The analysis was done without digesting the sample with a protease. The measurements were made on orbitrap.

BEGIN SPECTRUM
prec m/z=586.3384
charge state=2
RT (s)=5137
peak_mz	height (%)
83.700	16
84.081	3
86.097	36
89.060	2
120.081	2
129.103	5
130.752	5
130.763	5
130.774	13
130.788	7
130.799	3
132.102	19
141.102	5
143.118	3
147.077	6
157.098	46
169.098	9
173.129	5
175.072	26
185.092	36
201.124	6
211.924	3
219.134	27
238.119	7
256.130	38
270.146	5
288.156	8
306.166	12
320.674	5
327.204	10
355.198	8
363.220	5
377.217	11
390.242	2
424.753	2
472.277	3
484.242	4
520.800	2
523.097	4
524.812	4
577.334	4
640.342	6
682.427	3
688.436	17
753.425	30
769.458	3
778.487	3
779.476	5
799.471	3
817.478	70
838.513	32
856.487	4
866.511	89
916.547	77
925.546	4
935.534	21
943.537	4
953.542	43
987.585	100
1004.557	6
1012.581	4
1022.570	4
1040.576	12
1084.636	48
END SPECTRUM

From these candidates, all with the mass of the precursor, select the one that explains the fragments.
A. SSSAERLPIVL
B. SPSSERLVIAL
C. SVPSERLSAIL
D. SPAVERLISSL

Candidate D, SPAVERLISSL.

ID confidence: secure
Identified fragments:
| m/z | ion |
|---|---|
| 132.102 | y1 |
| 219.134 | y2 |
| 306.166 | y3 |
| 688.436 | y6 |
| 817.478 | y7 |
| 916.547 | y8 |
| 987.585 | y9 |
| 1084.636 | y10 |
| 185.092 | b2 |
| 256.130 | b3 |
| 355.198 | b4 |
| 484.242 | b5 |
| 640.342 | b6 |
| 320.674 | b6 2+ |
| 753.425 | b7 |
| 377.217 | b7 2+ |
| 866.511 | b8 |
| 953.542 | b9 |
| 1040.576 | b10 |
| 201.124 | y2-H2O |
| 288.156 | y3-H2O |
| 799.471 | y7-H2O |
| 238.119 | b3-H2O |
| 424.753 | b8-H2O 2+ |
| 935.534 | b9-H2O |
| 1022.570 | b10-H2O |
| 157.098 | a2 |
| 327.204 | a4 |
| 838.513 | a8 |
| 925.546 | a9 |
| 1012.581 | a10 |
| 577.334 | p-H2O 2+ |
| 141.102 | internal PA-CO |
| 147.077 | internal SS-CO |
| 169.098 | internal PA |
| 175.072 | internal SS |
| 86.097 | immonium L/I |